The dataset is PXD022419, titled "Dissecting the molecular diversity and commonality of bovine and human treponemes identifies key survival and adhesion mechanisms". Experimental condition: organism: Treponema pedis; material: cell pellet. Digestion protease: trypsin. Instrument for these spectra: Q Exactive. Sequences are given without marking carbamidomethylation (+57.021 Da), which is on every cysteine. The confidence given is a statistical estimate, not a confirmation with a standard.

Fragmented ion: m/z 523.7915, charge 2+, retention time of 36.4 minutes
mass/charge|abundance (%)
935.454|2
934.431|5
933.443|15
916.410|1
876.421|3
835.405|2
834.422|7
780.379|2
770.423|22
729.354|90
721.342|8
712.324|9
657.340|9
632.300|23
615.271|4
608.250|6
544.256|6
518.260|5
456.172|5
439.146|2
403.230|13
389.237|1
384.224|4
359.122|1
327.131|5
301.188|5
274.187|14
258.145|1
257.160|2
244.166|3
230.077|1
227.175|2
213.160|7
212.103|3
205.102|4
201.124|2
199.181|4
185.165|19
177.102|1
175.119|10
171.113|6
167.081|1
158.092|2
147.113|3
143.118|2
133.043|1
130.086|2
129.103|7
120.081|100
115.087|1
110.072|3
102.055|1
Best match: VIILCM(ox)GPK - good, 90%
Mods: oxidation on M6
Calculated mass: 1045.5664 Da
Error: +1.9 ppm
Bond coverage: 6 of 8
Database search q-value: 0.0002
Precursor neutral mass: 1045.568 Da
Order taken from the database: V1-I2, C5-M6
Fragment matches: y1-H2O at 129.103, y1-NH3 at 130.086, imm C(cam) at 133.043, y1 at 147.113, a2 at 185.165, b2 at 213.160, y2 at 244.166, y3 at 301.188, y4-CH4SO at 384.224, y5-CH4SO at 544.256, y5 at 608.250, y6-CH4SO at 657.340, y6 at 721.342, y7-CH4SO at 770.423, y7 at 834.422
Further peaks fit a co-eluting peptide: LGFPNDEVR (2+, m/z 523.77): b2 at 171.113, y1 at 175.119, y2 at 274.187, y3 at 403.230, y4 at 518.260, y5 at 632.300, y6 at 729.354, y7 at 876.421, y8 at 933.443